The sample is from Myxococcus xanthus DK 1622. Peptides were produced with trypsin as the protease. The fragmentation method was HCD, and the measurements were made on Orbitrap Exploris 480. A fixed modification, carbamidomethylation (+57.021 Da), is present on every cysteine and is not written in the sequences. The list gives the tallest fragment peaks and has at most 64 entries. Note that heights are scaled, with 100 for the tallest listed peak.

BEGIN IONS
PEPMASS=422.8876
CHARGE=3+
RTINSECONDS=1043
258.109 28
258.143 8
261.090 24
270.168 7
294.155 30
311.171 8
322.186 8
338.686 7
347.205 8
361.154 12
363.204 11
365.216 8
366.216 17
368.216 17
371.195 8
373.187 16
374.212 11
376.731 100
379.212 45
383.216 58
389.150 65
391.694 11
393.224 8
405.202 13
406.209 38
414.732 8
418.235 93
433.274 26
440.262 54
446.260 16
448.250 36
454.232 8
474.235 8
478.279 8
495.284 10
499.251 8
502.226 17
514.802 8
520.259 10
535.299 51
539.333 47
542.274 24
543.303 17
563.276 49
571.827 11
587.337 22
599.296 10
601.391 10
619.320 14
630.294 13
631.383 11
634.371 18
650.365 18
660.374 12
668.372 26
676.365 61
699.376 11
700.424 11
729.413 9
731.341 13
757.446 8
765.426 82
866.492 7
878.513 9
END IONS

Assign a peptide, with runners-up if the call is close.
MEQLPEVGHVK (almost certain, 99%)

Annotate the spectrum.
b2 261.090
y5^2 270.168
int(VGH) 294.155
a3 361.154
y3-17 366.216
int(EQL) 371.195
y7-18^2 374.212
y7^2 383.216
b3 389.150
int(VGHV) 393.224
y4 440.262
y5 539.333
int(PEVGHV) 619.320
y6-18 650.365
y6 668.372
y7 765.426
y8 878.513